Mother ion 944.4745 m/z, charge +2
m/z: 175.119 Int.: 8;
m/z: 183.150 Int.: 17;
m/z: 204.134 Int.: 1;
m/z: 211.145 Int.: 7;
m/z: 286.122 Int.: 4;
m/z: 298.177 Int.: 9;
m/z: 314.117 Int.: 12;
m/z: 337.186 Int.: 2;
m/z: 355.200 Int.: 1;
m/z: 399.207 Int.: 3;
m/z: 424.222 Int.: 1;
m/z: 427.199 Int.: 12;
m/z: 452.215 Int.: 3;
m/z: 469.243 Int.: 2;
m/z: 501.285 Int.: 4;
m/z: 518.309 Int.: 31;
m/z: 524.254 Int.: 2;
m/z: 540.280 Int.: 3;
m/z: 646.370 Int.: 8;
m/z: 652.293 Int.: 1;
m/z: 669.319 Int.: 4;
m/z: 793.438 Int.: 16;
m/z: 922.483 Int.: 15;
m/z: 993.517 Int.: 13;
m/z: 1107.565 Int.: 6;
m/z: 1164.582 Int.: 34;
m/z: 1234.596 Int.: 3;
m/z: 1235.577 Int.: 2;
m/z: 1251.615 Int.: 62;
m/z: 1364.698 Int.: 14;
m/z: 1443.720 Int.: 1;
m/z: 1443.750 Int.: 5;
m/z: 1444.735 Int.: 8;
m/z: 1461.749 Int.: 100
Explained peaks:
y1 175.119
LP-CO internal 183.150
LP internal 211.145
a3 286.122
PLS internal 298.177
b3 314.117
PLSG internal 355.200
a4 399.207
b4 427.199
PLSGN internal 469.243
y4-NH3 501.285
y4 518.309
b5 524.254
PLSGNA internal 540.280
y5 646.370
y6 793.438
y7 922.483
y8 993.517
y9 1107.565
y10 1164.582
y11-NH3 1234.596
y11 1251.615
y12 1364.698
y13-H2O 1443.750
y13-NH3 1444.735
y13 1461.749
Candidate: C[Pyro-carbamidomethyl]AVLPLSGNAEFQPFVR
Match probability: 70%
Observed mass: 1886.934 Da

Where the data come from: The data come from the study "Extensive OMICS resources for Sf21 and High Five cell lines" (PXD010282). The study's record names Spodoptera frugiperda and Trichoplusia ni. Proteins were digested with trypsin. Processing: isotope clusters collapsed and converted to charge 1; other peaks left as measured.